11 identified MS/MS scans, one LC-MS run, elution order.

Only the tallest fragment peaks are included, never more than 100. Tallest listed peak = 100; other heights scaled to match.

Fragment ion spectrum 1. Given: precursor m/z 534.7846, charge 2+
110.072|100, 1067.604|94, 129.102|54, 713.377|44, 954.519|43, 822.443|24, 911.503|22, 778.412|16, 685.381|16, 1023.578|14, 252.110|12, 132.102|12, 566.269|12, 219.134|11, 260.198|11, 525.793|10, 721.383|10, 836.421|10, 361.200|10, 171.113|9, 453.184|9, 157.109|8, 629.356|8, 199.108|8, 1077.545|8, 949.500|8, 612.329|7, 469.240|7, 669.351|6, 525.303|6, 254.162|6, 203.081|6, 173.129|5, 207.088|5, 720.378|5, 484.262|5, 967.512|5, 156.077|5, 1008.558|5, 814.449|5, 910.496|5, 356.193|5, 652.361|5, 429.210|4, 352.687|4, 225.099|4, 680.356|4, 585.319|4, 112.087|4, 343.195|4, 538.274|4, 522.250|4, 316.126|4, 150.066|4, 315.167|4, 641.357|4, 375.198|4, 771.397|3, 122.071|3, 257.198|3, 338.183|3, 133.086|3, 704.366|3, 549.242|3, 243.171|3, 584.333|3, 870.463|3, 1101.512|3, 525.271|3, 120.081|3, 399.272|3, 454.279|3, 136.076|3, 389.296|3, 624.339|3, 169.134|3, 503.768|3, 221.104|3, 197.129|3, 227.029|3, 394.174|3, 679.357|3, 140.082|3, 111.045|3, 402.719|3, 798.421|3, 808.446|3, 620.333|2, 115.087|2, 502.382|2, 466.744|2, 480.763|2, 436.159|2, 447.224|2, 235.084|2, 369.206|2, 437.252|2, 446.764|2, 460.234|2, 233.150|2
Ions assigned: 132.102 y1; 219.134 y2; 356.193 y3; 771.397 y6; 870.463 y7; 967.512 y8; 484.262 y8++; 199.108 b2; 454.279 b4; 585.319 b5; 713.377 b6; 469.240 b8++; 338.183 y3-H2O; 949.500 y8-H2O; 437.252 b4-NH3; 460.234 b8-H2O++; 171.113 a2; 685.381 a6; 612.329 internal PVRMQ; 110.072 immonium H; 112.087 immonium R-NH3
Likeliest peptide: TPVRMQHSL
Confidence: 99%
Calculated monoisotopic mass: 1067.5546 Da | Mass error: +0.0 ppm

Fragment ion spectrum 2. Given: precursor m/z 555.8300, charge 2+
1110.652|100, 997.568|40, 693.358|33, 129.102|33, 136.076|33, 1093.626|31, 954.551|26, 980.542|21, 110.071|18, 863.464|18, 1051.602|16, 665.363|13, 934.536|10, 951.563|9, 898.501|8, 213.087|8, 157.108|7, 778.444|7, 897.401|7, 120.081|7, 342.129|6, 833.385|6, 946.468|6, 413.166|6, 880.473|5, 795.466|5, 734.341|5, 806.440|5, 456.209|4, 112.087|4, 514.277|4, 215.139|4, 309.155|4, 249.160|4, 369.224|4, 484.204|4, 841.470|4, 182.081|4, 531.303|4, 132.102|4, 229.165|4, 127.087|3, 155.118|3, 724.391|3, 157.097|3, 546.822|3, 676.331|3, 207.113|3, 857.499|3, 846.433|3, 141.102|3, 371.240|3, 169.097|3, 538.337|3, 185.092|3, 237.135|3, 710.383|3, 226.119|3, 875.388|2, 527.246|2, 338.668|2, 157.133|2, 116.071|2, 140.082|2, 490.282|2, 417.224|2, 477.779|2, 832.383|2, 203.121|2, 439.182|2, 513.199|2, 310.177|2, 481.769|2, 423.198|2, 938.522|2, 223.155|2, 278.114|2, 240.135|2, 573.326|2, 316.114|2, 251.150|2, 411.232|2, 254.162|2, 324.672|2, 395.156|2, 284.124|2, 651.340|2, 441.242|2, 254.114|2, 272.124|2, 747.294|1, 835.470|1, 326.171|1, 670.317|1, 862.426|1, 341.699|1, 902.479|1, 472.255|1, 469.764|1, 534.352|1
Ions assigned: 132.102 y1; 538.337 y5; 857.499 y7; 954.551 y8; 477.779 y8++; 254.162 b2; 417.224 b3; 573.326 b4; 710.383 b5; 490.282 b8++; 237.135 b2-NH3; 693.358 b5-NH3; 806.440 b6-NH3; 863.464 b7-NH3; 481.769 b8-NH3++; 546.822 precursor-H2O++; 1110.652 precursor; 724.391 internal PYRHIG; 110.071 immonium H; 112.087 immonium R-NH3; 136.076 immonium Y
Likeliest peptide: RPYRHIGVL
Confidence: 99%
Calculated monoisotopic mass: 1109.6458 Da | Mass error: -0.3 ppm

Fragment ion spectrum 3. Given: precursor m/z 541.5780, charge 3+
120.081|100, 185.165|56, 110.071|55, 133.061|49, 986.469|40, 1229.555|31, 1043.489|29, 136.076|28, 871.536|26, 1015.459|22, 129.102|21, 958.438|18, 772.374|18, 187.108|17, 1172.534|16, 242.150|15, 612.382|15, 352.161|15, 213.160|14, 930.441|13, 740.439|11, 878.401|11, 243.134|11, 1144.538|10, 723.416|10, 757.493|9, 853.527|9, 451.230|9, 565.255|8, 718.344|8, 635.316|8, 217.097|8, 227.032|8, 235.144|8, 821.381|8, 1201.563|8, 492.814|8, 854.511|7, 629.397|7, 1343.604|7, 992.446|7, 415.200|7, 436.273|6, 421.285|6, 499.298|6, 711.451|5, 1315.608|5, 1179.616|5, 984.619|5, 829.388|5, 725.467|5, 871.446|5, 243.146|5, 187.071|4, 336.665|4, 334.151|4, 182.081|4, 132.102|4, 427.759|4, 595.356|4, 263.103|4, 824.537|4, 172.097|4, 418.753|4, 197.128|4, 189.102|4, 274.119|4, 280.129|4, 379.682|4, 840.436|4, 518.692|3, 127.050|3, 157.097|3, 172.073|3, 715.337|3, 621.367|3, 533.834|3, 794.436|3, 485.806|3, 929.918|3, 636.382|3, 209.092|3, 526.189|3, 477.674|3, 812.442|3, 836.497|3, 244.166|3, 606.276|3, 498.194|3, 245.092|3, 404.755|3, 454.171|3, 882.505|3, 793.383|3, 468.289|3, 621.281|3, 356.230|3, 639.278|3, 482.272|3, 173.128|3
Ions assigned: 133.061 y1; 280.129 y2; 352.161 b3; 379.682 b6++; 871.446 b7; 986.469 b8; 1043.489 b9; 1172.534 b10; 1229.555 b11; 1343.604 b12; 263.103 y2-NH3; 334.151 b3-H2O; 606.276 b11-H2O++; 187.108 a2; 1144.538 a10; 1201.563 a11; 1315.608 a12; 172.073 internal GN; 187.071 internal GE; 110.071 immonium H; 120.081 immonium F; 136.076 immonium Y
Likeliest peptide: DVHYRSLDGEGNFN
Confidence: 99%
Calculated monoisotopic mass: 1621.7121 Da | Mass error: +0.0 ppm

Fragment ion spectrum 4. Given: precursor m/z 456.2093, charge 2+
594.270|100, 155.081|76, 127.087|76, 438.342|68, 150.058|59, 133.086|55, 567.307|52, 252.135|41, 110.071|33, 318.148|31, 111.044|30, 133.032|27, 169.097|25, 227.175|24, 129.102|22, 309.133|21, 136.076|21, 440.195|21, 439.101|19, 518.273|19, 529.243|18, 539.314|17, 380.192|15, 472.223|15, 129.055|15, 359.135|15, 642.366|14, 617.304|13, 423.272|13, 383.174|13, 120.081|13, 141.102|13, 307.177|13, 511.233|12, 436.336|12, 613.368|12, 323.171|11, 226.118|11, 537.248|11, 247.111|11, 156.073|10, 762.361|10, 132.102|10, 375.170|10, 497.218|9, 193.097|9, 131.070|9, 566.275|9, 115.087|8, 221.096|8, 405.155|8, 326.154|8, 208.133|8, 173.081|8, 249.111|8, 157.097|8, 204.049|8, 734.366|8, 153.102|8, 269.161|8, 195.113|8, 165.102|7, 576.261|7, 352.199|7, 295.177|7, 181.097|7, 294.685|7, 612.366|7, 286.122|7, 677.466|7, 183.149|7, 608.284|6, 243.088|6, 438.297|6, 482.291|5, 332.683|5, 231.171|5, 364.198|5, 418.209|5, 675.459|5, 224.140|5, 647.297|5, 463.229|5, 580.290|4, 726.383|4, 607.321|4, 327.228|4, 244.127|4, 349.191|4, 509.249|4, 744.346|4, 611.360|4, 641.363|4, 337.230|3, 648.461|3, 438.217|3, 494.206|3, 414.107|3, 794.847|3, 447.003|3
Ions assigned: 150.058 y1; 221.096 y2; 318.148 y3; 375.170 y4; 472.223 y5; 529.243 y6; 155.081 b2; 252.135 b3; 383.174 b4; 440.195 b5; 537.248 b6; 594.270 b7; 762.361 b9; 576.261 b7-H2O; 744.346 b9-H2O; 127.087 a2; 224.140 a3; 566.275 a7; 734.366 a9; 226.118 internal GPA; 286.122 internal PMG; 323.171 internal PGPA; 326.154 internal PPM
Likeliest peptide: GPPMGPGPAM
Confidence: 99%
Calculated monoisotopic mass: 910.4041 Da | Mass error: -0.1 ppm

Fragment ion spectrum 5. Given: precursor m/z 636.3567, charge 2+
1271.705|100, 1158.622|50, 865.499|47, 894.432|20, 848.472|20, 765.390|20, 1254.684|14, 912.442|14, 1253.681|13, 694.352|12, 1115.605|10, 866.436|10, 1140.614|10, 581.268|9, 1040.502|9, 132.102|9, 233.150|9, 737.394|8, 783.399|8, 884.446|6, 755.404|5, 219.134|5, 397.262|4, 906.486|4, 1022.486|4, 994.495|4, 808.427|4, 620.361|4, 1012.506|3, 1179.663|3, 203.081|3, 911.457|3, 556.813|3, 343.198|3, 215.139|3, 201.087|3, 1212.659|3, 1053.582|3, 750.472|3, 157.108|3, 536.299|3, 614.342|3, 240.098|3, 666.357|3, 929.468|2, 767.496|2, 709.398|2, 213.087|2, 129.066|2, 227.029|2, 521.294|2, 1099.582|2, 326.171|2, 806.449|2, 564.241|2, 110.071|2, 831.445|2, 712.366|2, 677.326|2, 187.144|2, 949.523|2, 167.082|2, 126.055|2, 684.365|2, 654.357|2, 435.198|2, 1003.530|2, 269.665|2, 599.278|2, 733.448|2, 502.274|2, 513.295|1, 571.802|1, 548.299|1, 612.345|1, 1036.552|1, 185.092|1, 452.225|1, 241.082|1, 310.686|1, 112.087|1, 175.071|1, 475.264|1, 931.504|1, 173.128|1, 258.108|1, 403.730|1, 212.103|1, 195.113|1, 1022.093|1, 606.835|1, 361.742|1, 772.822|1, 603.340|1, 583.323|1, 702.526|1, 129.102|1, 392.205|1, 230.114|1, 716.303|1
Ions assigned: 132.102 y1; 219.134 y2; 1115.605 y10; 750.472 b6; 865.499 b7; 1053.582 b9; 1140.614 b10; 521.294 b4-NH3; 620.361 b5-NH3; 310.686 b5-NH3++; 733.448 b6-NH3; 848.472 b7-NH3; 949.523 b8-NH3; 475.264 b8-NH3++; 1036.552 b9-NH3; 1271.705 precursor; 709.398 internal PQRVLD; 112.087 immonium R-NH3
Likeliest peptide: RPQRVLDTSSL
Confidence: 99%
Calculated monoisotopic mass: 1270.6993 Da | Mass error: -0.4 ppm

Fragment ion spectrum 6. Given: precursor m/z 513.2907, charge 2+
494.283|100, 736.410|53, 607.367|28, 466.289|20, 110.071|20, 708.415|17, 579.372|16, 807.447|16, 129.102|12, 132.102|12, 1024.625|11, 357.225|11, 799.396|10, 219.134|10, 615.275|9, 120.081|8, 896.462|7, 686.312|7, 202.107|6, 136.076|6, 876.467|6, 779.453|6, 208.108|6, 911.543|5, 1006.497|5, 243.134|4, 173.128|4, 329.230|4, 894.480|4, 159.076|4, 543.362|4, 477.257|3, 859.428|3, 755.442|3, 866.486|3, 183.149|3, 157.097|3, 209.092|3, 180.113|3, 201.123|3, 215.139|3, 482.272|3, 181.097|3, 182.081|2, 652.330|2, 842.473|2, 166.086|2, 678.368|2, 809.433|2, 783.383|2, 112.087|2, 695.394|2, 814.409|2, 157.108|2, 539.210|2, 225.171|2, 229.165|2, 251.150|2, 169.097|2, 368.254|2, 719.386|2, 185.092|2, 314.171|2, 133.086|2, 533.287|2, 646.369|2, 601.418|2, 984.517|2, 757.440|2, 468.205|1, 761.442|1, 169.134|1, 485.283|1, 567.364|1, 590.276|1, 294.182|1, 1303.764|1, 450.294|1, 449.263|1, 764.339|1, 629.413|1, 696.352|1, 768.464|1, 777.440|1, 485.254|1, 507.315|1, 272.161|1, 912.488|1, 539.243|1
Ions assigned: 132.102 y1; 219.134 y2; 357.225 b3; 494.283 b4; 607.367 b5; 736.410 b6; 807.447 b7; 894.480 b8; 201.123 y2-H2O; 272.161 y3-H2O; 477.257 b4-NH3; 719.386 b6-NH3; 876.467 b8-H2O; 329.230 a3; 466.289 a4; 579.372 a5; 708.415 a6; 779.453 a7; 866.486 a8; 159.076 internal AS; 215.139 internal LE-CO; 243.134 internal LE; 251.150 internal LH; 314.171 internal LEA; 110.071 immonium H; 112.087 immonium R-NH3
Likeliest peptide: RSLHLEASL
Confidence: 99%
Calculated monoisotopic mass: 1024.5665 Da | Mass error: +0.3 ppm

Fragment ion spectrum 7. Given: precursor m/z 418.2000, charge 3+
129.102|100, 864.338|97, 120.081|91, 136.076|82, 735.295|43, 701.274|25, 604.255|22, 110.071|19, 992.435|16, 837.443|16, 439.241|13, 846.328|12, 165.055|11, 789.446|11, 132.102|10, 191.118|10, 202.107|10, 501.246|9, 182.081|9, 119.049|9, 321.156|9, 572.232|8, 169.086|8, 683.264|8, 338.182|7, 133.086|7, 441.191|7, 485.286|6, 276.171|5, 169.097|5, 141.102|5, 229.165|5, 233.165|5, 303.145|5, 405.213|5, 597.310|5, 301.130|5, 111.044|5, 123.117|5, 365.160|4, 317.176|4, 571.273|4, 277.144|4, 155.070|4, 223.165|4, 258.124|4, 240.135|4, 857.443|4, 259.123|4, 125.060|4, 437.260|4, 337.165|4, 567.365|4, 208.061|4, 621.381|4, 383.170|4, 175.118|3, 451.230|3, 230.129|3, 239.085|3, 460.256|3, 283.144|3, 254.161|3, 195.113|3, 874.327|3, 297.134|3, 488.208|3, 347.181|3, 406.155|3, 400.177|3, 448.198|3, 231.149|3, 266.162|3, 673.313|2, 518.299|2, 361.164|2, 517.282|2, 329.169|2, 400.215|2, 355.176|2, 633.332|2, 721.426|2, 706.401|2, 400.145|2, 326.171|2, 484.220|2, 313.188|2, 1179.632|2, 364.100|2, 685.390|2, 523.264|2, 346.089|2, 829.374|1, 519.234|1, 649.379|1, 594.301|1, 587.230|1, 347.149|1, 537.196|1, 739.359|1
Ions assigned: 182.081 y1; 338.182 y2; 501.246 y3; 604.255 y4; 735.295 y5; 864.338 y6; 992.435 y7; 518.299 b4; 321.156 y2-NH3; 484.220 y3-NH3; 587.230 y4-NH3; 846.328 y6-H2O; 488.208 y7-NH3++; 233.165 a2; 276.171 internal FK; 346.089 internal EMC-H2O; 364.100 internal EMC; 405.213 internal FKE; 120.081 immonium F; 136.076 immonium Y
Likeliest peptide: LFKEMCYRY
Confidence: 99%
Calculated monoisotopic mass: 1251.5780 Da | Mass error: +0.1 ppm

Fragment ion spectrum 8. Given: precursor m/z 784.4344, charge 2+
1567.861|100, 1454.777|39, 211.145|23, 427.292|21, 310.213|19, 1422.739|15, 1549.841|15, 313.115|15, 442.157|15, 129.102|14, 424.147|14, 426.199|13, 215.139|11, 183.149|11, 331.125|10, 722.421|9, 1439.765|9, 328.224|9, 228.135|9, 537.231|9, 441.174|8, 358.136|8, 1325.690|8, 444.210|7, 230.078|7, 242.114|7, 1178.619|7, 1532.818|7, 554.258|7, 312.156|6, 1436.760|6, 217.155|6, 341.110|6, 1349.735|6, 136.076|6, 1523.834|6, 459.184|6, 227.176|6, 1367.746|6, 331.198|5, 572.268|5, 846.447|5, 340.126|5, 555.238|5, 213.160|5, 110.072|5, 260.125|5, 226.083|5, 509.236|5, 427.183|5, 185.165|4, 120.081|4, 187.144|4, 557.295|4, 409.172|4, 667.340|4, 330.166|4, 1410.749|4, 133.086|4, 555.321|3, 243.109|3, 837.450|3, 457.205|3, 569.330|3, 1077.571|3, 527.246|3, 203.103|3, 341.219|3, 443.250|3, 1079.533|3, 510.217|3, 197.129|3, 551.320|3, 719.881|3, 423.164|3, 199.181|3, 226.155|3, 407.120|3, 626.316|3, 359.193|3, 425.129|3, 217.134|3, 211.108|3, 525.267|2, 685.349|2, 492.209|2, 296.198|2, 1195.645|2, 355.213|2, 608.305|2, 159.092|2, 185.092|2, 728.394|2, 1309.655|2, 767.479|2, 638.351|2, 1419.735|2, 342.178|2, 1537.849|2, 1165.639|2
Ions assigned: 722.421 y6; 837.450 y7; 1195.645 y10; 1439.765 y12; 226.155 b2; 846.447 b7; 1349.735 b11; 1436.760 b12; 1077.571 y9-NH3; 1178.619 y10-NH3; 1325.690 y11-NH3; 1422.739 y12-NH3; 355.213 b3-H2O; 1419.735 b12-NH3; 1567.861 precursor; 120.081 immonium F
Likeliest peptide: KPFTTRDFSIRSL
Confidence: 90%
Calculated monoisotopic mass: 1566.8518 Da | Mass error: +1.5 ppm

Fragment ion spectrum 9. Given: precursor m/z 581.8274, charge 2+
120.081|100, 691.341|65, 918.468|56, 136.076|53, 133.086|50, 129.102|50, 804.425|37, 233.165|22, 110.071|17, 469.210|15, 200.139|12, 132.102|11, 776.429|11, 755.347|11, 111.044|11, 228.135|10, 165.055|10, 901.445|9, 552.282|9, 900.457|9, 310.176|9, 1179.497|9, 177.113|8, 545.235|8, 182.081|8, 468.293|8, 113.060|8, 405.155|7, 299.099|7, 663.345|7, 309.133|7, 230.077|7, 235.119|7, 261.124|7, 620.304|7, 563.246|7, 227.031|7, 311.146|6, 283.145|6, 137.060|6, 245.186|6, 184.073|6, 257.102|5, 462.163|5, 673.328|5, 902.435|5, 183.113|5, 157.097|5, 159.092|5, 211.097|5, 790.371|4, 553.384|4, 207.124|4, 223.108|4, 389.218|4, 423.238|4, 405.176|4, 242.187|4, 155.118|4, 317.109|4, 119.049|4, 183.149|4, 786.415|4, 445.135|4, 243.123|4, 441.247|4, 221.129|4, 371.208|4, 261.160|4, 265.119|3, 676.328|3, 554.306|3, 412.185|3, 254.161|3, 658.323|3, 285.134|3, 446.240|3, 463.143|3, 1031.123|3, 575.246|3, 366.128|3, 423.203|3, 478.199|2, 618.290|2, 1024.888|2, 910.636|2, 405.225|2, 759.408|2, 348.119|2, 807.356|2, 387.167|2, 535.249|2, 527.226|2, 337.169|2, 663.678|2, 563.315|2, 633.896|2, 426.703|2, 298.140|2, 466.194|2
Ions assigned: 132.102 y1; 245.186 y2; 389.218 b3; 446.240 b4; 620.304 b6; 691.341 b7; 804.425 b8; 918.468 b9; 371.208 b3-H2O; 673.328 b7-H2O; 337.169 b7-H2O++; 786.415 b8-H2O; 900.457 b9-H2O; 901.445 b9-NH3; 663.345 a7; 776.429 a8; 405.176 internal PYGS; 563.246 internal PYGSSA; 136.076 immonium Y
Likeliest peptide: KPYGSSAINIL
Confidence: 99%
Calculated monoisotopic mass: 1161.6394 Da | Mass error: +0.8 ppm

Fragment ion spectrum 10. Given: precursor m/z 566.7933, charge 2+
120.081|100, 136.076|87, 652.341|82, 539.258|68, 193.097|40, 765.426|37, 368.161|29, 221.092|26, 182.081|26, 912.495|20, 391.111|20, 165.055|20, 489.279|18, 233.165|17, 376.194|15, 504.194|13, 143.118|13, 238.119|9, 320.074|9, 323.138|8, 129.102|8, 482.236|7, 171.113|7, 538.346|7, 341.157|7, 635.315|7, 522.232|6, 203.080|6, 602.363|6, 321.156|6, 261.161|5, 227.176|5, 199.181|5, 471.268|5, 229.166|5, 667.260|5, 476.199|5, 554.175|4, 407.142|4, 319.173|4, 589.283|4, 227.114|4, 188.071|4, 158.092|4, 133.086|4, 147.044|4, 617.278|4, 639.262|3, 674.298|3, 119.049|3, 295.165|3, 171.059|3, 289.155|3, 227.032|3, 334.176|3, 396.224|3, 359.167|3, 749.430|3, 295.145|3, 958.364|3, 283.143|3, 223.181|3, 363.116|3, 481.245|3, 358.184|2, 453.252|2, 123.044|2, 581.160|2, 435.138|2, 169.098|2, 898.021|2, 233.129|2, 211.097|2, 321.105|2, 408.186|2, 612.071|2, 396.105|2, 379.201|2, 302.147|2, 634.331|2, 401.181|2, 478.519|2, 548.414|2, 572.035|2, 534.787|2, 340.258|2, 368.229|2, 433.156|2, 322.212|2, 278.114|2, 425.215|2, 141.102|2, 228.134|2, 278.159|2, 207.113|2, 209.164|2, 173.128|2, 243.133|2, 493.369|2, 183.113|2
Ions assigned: 182.081 y1; 425.215 y3; 482.236 y4; 539.258 y5; 652.341 y6; 765.426 y7; 912.495 y8; 221.092 b2; 368.161 b3; 481.245 b4; 321.156 y2-NH3; 408.186 y3-NH3; 522.232 y5-NH3; 634.331 y6-H2O; 635.315 y6-NH3; 203.080 b2-H2O; 193.097 a2; 453.252 a4; 143.118 internal IG-CO; 171.113 internal IG; 199.181 internal II-CO; 227.176 internal II; 228.134 internal IGG; 233.165 internal FI-CO; 261.161 internal FI; 358.184 internal GGSR; 120.081 immonium F; 136.076 immonium Y
Likeliest peptide: GYFIIGGSRY
Confidence: 99%
Calculated monoisotopic mass: 1131.5713 Da | Mass error: +0.7 ppm

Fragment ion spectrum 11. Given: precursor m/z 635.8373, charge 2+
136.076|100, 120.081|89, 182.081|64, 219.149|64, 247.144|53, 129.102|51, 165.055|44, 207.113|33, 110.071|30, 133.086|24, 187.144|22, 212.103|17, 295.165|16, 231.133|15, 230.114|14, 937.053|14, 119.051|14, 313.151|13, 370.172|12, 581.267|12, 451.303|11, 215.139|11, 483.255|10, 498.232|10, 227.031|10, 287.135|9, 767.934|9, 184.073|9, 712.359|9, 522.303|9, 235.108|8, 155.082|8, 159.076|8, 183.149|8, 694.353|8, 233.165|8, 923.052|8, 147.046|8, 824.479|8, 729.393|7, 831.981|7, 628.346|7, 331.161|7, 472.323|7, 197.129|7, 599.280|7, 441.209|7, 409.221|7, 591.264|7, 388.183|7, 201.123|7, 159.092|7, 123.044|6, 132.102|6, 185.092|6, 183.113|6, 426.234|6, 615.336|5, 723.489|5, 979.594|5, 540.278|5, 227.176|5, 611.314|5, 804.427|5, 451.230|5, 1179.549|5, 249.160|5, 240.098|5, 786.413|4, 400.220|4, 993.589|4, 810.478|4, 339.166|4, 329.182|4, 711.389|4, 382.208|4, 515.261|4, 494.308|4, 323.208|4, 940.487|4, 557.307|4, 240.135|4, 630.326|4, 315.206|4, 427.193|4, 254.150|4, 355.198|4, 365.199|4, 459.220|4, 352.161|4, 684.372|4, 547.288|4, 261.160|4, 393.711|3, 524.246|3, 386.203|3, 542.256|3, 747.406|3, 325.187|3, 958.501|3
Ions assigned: 182.081 y1; 295.165 y2; 247.144 b2; 747.406 b8; 804.427 b9; 557.307 b6-H2O; 628.346 b7-H2O; 729.393 b8-H2O; 786.413 b9-H2O; 958.501 b11-H2O; 219.149 a2; 212.103 internal TGA-H2O; 230.114 internal TGA; 287.135 internal GTGA; 329.182 internal IGTG; 331.161 internal TGAT; 120.081 immonium F; 136.076 immonium Y
Likeliest peptide: VFIGTGATGATLY
Confidence: 90%
Calculated monoisotopic mass: 1269.6605 Da | Mass error: -0.4 ppm

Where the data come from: In terms of species, the sample is from Homo sapiens. Conditions of this sample: material: lung tumor tissue; clinical group: non-small cell lung carcinoma; extract: MHC class I immunoprecipitation (W6/32), eluted peptides. No digest: the peptides were measured without adding a protease. Mass spectrometer used: orbitrap.